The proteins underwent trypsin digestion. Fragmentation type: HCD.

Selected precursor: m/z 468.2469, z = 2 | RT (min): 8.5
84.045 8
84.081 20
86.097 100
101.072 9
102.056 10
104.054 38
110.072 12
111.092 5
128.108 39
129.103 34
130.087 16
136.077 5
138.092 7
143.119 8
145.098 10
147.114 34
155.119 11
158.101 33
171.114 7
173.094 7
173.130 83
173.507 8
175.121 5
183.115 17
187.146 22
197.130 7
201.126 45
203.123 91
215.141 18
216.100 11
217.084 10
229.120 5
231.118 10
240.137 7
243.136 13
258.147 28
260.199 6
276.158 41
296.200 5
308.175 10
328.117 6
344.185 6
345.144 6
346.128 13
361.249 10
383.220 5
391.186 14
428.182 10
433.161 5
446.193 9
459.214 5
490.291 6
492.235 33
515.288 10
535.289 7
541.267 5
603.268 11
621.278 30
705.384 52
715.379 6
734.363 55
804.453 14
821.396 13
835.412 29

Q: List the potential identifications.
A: MVSQETIK (confidence 0.90)

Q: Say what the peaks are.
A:
imm E-H2O	84.05
imm K-NH3	84.08
imm L/I	86.10
imm Q	101.07
imm E	102.06
imm M	104.05
y1-H2O	129.10
y1-NH3	130.09
y1	147.11
a2	203.12
b2	231.12
y2	260.20
ETI internal	344.19
SQE internal	345.14
y3	361.25
SQET internal	446.19
y4	490.29
y6	705.38
y7	804.45
Probably co-isolated: VTLETDEK (2+), giving b2 201.13, y2 276.16, y3 391.19, y4 492.24, y5 621.28, y6 734.36, y7 835.41